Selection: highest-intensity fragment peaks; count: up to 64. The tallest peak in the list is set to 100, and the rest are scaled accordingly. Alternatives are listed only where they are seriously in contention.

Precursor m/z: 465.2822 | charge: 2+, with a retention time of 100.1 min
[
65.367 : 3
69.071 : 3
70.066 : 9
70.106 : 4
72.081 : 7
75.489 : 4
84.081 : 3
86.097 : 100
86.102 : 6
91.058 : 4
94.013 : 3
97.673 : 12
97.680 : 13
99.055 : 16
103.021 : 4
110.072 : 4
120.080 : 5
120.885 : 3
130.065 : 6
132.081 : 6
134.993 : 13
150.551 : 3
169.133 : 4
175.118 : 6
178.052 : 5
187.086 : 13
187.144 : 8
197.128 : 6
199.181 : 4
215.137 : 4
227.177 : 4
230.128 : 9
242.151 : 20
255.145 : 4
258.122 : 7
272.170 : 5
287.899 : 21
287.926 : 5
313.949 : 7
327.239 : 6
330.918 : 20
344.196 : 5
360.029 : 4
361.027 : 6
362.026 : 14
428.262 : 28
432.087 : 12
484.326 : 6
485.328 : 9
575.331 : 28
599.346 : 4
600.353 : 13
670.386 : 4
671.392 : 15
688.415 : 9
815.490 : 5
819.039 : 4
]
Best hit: AGLIFPVGR, 0.99
Formula: C44H72N12O10
Monoisotopic mass: 928.5494 Da
Intensity explained: 45%
Backbone bonds with an ion: 4 of 8
Precursor neutral mass: 928.550 Da
Order not shown by the fragments: A1-L3, P6-G8
Fragment annotation: imm P (70.066) | imm V (72.081) | imm L/I (86.097) | imm F (120.080) | internal-PV-CO (169.133) | y1 (175.118) | internal-PV (197.128) | internal-LI-CO (199.181) | internal-LI (227.177) | b3 (242.151) | internal-FPV (344.196) | y4 (428.262) | y5 (575.331) | y6-NH3 (671.392) | y6 (688.415)

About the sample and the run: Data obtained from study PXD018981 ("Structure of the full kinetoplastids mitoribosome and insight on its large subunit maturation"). Species in the dataset: Leishmania tarentolae and Trypanosoma cruzi cruzi. The proteins underwent trypsin digestion. Fragment spectra were generated by HCD and measured on Q Exactive.